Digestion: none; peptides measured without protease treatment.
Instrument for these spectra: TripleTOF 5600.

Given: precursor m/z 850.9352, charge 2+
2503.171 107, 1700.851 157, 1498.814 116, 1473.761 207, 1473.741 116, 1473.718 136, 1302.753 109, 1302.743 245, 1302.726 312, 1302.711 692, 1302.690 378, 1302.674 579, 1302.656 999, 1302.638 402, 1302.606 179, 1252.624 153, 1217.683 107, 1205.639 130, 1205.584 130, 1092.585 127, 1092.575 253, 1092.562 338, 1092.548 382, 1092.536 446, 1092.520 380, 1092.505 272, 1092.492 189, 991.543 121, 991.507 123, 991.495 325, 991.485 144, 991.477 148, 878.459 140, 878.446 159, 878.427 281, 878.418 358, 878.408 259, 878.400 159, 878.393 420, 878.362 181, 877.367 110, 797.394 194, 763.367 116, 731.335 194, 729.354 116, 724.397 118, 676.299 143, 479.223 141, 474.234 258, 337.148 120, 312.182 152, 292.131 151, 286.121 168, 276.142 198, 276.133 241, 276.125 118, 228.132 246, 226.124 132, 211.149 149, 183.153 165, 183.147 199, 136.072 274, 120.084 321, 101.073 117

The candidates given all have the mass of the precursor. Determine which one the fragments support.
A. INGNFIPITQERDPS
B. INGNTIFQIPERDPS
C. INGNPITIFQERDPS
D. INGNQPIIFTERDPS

The answer is C.

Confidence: confident
Assigned peaks: 1302.674 is y11, 1092.536 is y9, 474.234 is y4, 228.132 is b2, 731.335 is y6, 878.400 is y7, 991.485 is y8, 479.223 is b5-NH3, 1205.639 is y10, 1473.741 is y13